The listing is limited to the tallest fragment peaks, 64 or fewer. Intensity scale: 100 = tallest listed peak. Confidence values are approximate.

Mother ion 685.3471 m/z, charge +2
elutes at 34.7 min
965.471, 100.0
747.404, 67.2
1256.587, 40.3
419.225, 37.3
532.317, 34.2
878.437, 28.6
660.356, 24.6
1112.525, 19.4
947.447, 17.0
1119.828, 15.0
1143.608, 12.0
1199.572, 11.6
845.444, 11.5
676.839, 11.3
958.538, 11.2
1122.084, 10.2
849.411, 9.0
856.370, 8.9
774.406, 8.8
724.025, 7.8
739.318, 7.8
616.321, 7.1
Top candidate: LGSFSMSQLGQSK (very high)
Mods: none; Share of listed intensity explained: 78%; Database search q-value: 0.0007
Labelled peaks:
y4+	419.225
y5+	532.317
y6+	660.356
parent-NH3++	676.839
y7+	747.404
y8+	878.437
y9-H2O+	947.447
y9+	965.471
y10+	1112.525
y11+	1199.572
y12+	1256.587

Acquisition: The biological source of the sample is Arabidopsis thaliana. Sample details: strain: Col-0; time: 2.5 weeks growth; medium: soil, 16 hour photoperiod. Enzyme: trypsin. Data acquired on Q Exactive.